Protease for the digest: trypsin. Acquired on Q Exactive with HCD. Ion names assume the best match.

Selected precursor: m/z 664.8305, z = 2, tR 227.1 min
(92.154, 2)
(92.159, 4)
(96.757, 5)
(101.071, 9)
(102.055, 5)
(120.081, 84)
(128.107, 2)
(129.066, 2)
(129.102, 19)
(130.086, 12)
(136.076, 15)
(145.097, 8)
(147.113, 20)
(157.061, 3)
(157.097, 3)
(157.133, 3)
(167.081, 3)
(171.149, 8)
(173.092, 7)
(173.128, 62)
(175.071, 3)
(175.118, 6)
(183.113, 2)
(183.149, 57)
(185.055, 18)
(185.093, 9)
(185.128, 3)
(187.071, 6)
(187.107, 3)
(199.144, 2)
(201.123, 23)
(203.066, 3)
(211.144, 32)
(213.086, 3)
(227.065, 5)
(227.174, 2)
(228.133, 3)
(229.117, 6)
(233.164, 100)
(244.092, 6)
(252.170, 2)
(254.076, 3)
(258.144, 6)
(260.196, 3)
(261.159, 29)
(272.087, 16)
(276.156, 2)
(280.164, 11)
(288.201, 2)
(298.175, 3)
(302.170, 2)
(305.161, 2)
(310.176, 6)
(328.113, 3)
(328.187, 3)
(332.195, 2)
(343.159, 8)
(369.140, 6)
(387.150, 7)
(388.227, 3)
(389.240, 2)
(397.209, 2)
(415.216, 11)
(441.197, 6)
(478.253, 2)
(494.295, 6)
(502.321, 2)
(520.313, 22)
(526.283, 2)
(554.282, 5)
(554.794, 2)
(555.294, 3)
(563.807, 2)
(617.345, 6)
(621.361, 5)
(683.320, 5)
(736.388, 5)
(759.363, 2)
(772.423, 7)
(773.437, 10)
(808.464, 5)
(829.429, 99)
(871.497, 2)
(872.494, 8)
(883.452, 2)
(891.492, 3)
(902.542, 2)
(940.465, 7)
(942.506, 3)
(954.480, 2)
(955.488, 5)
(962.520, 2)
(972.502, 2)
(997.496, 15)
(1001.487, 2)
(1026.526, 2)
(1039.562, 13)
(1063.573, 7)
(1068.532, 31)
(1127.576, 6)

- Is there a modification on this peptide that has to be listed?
  No.

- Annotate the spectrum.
  - 147.113: y1 +K
- 276.156: y2 +E
- 389.240: y3 +L
- 502.321: y4 +L
- 617.345: y5 +D
- 829.429: y7 +PD
- 415.216: y7(2+)
- 942.506: y8 +I
- 1039.562: y9 +P
- 563.807: y10(2+) +S
- 203.066: b2 +DS
- 387.150: b4 +SP
- 129.102: y1-H2O
- 130.086: y1-NH3
- 258.144: y2-H2O
- 554.794: y10-H2O(2+)
- 555.294: y10-NH3(2+)
- 185.055: b2-H2O
- 272.087: b3-H2O
- 369.140: b4-H2O
- 175.071: a2
- 280.164: int. SPI-H2O
- 298.175: int. SPI
- 328.113: int. PDD
- 441.197: int. IPDD
- 554.282: int. PDDLL
- 683.320: int. PDDLLE
- 102.055: immonium E

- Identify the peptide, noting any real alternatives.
  1. DSSPIPDDLLEK (high)